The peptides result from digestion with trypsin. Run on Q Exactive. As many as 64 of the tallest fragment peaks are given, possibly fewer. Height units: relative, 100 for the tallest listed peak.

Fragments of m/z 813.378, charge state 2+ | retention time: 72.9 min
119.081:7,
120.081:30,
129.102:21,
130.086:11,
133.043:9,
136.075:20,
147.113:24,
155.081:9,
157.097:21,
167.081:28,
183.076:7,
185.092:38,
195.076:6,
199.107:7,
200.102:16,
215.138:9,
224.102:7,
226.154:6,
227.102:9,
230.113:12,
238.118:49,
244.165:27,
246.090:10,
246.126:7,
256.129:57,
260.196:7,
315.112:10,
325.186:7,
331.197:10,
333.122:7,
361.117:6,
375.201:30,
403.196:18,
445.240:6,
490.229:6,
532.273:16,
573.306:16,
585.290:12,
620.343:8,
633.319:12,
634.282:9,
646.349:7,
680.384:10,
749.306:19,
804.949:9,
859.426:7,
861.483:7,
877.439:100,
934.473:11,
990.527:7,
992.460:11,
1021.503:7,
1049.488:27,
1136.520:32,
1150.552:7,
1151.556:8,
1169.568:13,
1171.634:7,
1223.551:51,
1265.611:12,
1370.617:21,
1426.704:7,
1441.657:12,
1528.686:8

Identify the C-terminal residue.
Lysine, symbol K.

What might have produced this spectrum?
PSAFSSGDPFTSNSPK
Probability: 0.99
Could also be: n/a

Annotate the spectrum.
877.439 y8+
256.129 b3+
1223.551 y12+
238.118 b3-H2O+
185.092 b2+
1136.520 y11+
120.081 imm F
375.201 a4+
167.081 b2-H2O+
1049.488 y10+
244.165 y2+
147.113 y1+
1370.617 y13+
129.102 y1-H2O+
157.097 a2+
749.306 b8+
403.196 b4+
532.273 y5+
1441.657 y14+
633.319 y6+
992.460 y9+
130.086 y1-NH3+
331.197 y3+
634.282 b7+
1528.686 y15+
859.426 y8-H2O+
445.240 y4+
226.154 y2-H2O+
490.229 b5+

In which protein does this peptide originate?
Epidermal growth factor receptor substrate 15-like 1 (LOC115572394, A0A671YVW7), residues 715 to 730.